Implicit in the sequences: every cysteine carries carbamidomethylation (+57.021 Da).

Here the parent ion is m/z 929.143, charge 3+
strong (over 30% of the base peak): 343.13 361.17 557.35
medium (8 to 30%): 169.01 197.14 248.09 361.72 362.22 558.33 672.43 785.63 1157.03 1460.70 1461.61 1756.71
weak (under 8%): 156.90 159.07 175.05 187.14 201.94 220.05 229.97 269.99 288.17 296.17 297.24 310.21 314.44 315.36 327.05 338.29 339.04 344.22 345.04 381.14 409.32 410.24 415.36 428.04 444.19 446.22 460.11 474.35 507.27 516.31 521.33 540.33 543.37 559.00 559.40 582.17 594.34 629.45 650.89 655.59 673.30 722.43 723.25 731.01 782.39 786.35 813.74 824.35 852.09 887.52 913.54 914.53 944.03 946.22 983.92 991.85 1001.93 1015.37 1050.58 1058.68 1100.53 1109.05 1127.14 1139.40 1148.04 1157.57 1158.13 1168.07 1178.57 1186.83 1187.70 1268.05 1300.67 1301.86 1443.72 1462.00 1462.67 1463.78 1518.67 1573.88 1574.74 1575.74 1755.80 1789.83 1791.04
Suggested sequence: CSLLPVVNNSGAICNSWKLDPATLR (very strong)
Modified residues: only the fixed ones | Chemical formula: C120H197N35O37S2 | Calculated monoisotopic mass: 2784.4051 Da | Backbone bonds with an ion: 13 of 24 | Protein: Mediator of RNA polymerase II transcription subunit 23 (MED23, Q9ULK4) | Protein positions: 225-249 | Order not fixed by the main ion series: C1-S2, P5-V6, V7-A12, N15-W17, P21-T23
Assignments:
159.07	immonium W
175.05	y1
220.05	a2
248.09	b2
288.17	y2
343.13	b3-H2O
361.17	b3
474.35	b4
540.33	y5-NH3
557.35	y5
558.33	y5 13C
650.89	y11++
672.43	y6
673.30	y6 13C
731.01	y12++
785.63	y7
913.54	y8
1058.68	y19++
1157.03	y21++
1300.67	y11
1301.86	y11 13C
1443.72	y12-NH3
1460.70	y12
1461.61	y12 13C
1573.88	y13
1574.74	y13 13C

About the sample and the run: Sample species: Homo sapiens. Recorded for this sample: strain: U2OS; material: cell lysate immunoprecipitate; treatment: untreated control; antibody: control IgG; extract: immunoprecipitation, on-bead digestion. The proteins were cleaved with trypsin. These are HCD spectra acquired on Orbitrap Fusion Lumos. MS2 resolution: low (0.5 m/z tolerance).